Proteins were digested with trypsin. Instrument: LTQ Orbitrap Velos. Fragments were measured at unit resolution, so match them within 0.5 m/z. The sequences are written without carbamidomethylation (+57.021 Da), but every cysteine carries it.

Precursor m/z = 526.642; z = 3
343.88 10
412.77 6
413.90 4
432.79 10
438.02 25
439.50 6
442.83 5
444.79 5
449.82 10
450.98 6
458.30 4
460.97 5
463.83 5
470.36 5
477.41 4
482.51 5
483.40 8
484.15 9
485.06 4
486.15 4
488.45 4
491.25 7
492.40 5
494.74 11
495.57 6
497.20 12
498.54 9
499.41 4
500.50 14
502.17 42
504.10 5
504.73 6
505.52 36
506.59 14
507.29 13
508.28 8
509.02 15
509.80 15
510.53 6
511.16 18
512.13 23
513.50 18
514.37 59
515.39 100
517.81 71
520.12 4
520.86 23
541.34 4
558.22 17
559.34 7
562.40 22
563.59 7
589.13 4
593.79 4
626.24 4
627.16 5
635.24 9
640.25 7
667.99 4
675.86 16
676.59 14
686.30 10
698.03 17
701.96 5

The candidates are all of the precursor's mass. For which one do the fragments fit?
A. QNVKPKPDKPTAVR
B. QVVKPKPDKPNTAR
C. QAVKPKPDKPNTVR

QVVKPKPDKPNTAR, listed as B. Matched b and y fragment ions: 5 for A, 11 for B and 5 for C.

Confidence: 99%
Fragment matches: 520.86 parent-18^3 | 562.40 y10^2 | 511.16 b9^2 | 558.22 y5 | 675.86 y12^2 | 449.82 y8^2 | 686.30 y6 | 343.88 y6^2